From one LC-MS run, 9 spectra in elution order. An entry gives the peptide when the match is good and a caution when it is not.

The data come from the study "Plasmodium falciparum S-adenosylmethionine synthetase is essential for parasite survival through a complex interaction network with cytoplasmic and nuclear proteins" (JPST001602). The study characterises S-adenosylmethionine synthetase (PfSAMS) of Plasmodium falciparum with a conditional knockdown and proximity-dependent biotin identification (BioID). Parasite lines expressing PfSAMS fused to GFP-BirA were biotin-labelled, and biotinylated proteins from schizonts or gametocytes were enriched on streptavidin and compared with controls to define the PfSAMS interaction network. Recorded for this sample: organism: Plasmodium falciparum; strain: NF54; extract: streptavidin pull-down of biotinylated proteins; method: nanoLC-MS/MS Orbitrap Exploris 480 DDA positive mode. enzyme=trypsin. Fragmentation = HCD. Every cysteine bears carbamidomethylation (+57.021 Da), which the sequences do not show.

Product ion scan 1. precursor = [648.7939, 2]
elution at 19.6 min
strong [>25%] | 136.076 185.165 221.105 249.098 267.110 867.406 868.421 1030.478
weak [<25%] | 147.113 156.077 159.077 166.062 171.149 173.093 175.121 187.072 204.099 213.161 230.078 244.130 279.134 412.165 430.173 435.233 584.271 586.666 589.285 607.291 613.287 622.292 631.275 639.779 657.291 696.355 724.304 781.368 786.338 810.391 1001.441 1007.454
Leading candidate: EHYGNFNRPY
Posterior probability: 0.99
Runners-up: none found
Mods: none | Theoretical neutral mass: 1295.5683 Da
Peak assignments: 279.134 [y2]; 435.233 [y3]; 696.355 [y5]; 810.391 [y6]; 867.406 [y7]; 1030.478 [y8]; 584.271 [y9^2]; 267.110 [b2]; 430.173 [b3]; 249.098 [b2-18]; 412.165 [b3-18]; 639.779 [prec-18^2]; 136.076 [immonium Y]

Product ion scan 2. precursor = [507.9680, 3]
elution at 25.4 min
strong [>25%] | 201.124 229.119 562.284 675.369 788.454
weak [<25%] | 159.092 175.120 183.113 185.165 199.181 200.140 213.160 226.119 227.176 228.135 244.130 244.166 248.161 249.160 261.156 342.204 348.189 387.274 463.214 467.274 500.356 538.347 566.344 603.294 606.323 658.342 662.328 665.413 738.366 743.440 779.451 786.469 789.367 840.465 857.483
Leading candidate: NRPVVVNNEIVIR
Posterior probability: 0.90
Runners-up: none found
Mods: none | Theoretical neutral mass: 1520.8787 Da
Peak assignments: 175.120 [y1]; 387.274 [y3]; 500.356 [y4]; 743.440 [y6]; 857.483 [y7]; 467.274 [b4]; 566.344 [b5]; 665.413 [b6]; 779.451 [b7]; 840.465 [y7-17]; 538.347 [a5]

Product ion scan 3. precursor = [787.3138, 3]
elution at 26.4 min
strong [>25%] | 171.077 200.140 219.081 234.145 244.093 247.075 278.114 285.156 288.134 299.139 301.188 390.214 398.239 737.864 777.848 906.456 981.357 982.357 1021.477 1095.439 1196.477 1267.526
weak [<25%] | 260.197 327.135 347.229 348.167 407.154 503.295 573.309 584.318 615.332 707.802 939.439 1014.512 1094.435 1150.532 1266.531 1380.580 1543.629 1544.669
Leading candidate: DMYYNEYDDEDYQMHISK selected as M+1
Posterior probability: 0.98
Runners-up: none found
Mods: none | Theoretical neutral mass: 2357.9093 Da
Peak assignments: 234.145 [y2]; 347.229 [y3]; 615.332 [y5]; 906.456 [y7]; 1021.477 [y8]; 1150.532 [y9]; 1380.580 [y11]; 1543.629 [y12]; 247.075 [b2]; 219.081 [a2]; 407.154 [int. YNE]

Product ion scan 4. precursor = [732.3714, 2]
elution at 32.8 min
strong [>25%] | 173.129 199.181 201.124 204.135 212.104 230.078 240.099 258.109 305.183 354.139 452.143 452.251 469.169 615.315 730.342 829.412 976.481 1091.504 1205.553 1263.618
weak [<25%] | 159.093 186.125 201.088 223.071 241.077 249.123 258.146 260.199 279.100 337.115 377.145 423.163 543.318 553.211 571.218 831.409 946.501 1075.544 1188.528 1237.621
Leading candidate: TVGMEEELSLDIK
Posterior probability: 0.75
Runners-up: none found
Peak assignments: 260.199 [y2]; 946.501 [y8]; 1075.544 [y9]; 1263.618 [y11]; 201.124 [b2]; 258.146 [b3]; 173.129 [a2]

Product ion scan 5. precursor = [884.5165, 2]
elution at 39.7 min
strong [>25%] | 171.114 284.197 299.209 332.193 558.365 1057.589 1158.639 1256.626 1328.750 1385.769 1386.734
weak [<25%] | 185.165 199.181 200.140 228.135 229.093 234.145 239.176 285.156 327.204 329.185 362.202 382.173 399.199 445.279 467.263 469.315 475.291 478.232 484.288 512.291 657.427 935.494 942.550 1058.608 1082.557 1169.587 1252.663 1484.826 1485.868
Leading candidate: GIIVGGLTN(deam)GDIVLLNAK
Posterior probability: 0.98
Runners-up: none found
Mods: deamidation on N9 | Theoretical neutral mass: 1767.0142 Da
Peak assignments: 332.193 [y3]; 445.279 [y4]; 558.365 [y5]; 657.427 [y6]; 942.550 [y9]; 1057.589 [y10]; 1158.639 [y11]; 1328.750 [y13]; 1385.769 [y14]; 1484.826 [y15]; 171.114 [b2]; 284.197 [b3]; 200.140 [y2-18]; 228.135 [int. LN]; 327.204 [int. IVGG]; 329.185 [int. GGLT]

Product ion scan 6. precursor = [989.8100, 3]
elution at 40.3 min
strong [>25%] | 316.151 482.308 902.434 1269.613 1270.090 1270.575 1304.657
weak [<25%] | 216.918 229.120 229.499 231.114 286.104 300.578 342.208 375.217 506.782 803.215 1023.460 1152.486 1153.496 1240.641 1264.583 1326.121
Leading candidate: SDIIDYDDLLFTNHPSIELM(ox)ENLDK selected as M+1
Posterior probability: 0.60
Runners-up: none found
Peak assignments: 375.217 [y3]; 1304.657 [y11]; 902.434 [y15^2]; 1269.613 [y21^2]; 1326.121 [y22^2]; 316.151 [b3]; 1240.641 [y11-64]

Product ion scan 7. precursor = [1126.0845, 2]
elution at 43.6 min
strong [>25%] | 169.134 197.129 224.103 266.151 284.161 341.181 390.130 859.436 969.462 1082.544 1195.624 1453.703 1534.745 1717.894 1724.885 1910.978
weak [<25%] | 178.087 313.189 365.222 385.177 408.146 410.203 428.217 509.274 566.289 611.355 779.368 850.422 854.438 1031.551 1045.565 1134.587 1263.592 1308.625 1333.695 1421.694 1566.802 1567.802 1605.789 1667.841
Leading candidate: GSPVSVGTLEELIDENHGIIAT
Posterior probability: 0.99
Runners-up: none found
Mods: none | Theoretical neutral mass: 2250.1380 Da
Peak assignments: 611.355 [y6]; 854.438 [y8]; 969.462 [y9]; 1082.544 [y10]; 1195.624 [y11]; 1453.703 [y13]; 1566.802 [y14]; 1667.841 [y15]; 1724.885 [y16]; 1910.978 [y18]; 341.181 [b4]; 428.217 [b5]; 224.103 [b3-18]; 410.203 [b5-18]; 509.274 [b6-18]; 566.289 [b7-18]; 313.189 [a4]; 169.134 [int. PV-28]; 197.129 [int. PV]; 266.151 [int. SPV-18]; 284.161 [int. SPV]; 1567.802 [y14 M+1]

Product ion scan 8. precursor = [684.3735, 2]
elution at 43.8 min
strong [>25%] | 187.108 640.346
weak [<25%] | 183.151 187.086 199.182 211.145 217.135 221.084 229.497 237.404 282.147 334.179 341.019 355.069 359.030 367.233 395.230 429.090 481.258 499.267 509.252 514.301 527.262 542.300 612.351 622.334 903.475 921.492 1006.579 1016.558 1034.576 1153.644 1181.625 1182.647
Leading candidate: EFLHLPPSIFPA
Posterior probability: 0.90
Runners-up: none found
Mods: none | Theoretical neutral mass: 1366.7285 Da
Peak assignments: 187.108 [y2]; 334.179 [y3]; 527.262 [b4]; 640.346 [b5]; 921.492 [b8]; 1034.576 [b9]; 1181.625 [b10]; 509.252 [b4-18]; 622.334 [b5-18]; 903.475 [b8-18]; 1016.558 [b9-18]; 499.267 [a4]; 612.351 [a5]; 1006.579 [a9]; 1153.644 [a10]; 183.151 [int. LP-28]; 211.145 [int. LP]; 282.147 [int. PPS]; 395.230 [int. LPPS]; 542.300 [int. PPSIF]

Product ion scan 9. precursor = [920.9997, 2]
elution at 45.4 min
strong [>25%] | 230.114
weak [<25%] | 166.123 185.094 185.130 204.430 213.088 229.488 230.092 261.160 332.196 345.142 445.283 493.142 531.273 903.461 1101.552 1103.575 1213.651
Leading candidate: AIFILNEANNLGLLDPN
Posterior probability: 0.90
Runners-up: none found
Mods: none | Theoretical neutral mass: 1839.9731 Da
Peak assignments: 230.114 [y2]; 345.142 [y3]; 185.130 [b2]; 332.196 [b3]; 445.283 [b4]; 1213.651 [b11]; 213.088 [y2-17]; 261.160 [int. IF]